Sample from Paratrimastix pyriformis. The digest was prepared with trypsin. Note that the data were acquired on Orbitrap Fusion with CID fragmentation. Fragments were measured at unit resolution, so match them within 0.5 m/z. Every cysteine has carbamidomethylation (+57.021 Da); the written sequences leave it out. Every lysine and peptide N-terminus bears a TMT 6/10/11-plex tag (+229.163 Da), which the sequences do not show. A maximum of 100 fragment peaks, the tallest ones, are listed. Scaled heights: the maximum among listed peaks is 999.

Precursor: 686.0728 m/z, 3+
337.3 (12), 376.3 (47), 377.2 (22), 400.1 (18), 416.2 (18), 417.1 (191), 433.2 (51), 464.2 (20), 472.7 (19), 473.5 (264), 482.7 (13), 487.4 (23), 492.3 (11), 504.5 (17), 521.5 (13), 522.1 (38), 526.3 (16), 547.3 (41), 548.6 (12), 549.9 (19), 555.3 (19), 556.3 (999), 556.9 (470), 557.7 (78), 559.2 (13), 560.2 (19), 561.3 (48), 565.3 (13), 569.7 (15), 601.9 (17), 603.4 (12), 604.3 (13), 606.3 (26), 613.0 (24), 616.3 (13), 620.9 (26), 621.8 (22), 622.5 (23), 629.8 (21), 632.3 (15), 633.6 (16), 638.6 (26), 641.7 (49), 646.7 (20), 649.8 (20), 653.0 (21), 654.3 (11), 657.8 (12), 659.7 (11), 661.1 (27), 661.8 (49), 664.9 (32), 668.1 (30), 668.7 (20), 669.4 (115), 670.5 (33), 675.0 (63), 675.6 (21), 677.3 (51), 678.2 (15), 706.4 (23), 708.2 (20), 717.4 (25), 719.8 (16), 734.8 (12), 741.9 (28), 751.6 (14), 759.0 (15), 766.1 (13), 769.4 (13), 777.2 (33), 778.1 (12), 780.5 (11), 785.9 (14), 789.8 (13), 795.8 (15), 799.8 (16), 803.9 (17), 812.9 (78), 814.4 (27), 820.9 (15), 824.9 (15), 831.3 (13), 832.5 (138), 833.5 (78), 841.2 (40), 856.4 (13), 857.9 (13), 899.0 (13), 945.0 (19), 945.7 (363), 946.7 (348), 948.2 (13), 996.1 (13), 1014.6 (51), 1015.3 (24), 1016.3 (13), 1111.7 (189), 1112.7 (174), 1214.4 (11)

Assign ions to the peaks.
y4+ at 487.4, y6+ +TE at 717.4, y9+ +PTV at 1014.6, y10+ +P at 1111.7, y10++ at 556.3, y11++ +L at 613.0, b4+ at 669.4, b5+ +Y at 832.5, b5++ at 417.1, b6+ +L at 945.7, b6++ at 473.5, b9++ +PPT at 620.9, b5+ isotope at 833.5

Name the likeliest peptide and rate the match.
LIVNYLPPTVTEAQLR (near certain, 99%)